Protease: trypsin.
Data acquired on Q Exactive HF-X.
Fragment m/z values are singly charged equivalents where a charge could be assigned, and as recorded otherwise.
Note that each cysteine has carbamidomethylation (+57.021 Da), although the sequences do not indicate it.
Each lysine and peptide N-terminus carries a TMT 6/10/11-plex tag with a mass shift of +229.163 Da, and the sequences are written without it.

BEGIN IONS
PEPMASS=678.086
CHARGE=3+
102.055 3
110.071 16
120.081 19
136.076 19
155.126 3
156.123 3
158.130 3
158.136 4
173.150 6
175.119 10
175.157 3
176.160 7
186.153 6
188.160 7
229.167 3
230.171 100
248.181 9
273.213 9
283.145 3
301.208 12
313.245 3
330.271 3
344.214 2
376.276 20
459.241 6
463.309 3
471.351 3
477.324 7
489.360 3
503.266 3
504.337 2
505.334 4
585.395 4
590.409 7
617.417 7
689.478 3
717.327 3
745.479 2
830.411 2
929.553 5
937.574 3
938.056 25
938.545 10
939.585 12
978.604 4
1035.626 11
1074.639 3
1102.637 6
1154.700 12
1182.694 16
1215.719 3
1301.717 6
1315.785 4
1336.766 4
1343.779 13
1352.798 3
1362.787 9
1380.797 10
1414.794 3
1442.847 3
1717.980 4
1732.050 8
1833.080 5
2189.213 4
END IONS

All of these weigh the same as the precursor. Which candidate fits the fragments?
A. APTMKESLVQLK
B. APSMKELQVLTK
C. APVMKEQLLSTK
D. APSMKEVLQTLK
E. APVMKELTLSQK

Option: B; peptide: APSMKELQVLTK.

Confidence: very strong, 99%
Interpreted peaks: immonium E = 102.055, tag ion = 230.171, a1 = 273.213, b1 = 301.208, y1 = 376.276, y2 = 477.324, y3 = 590.409, y4 = 689.478, a6 = 1074.639, b6 = 1102.637, b7 = 1215.719, a8 = 1315.785, b8 = 1343.779, b9 = 1442.847, y11 = 1732.050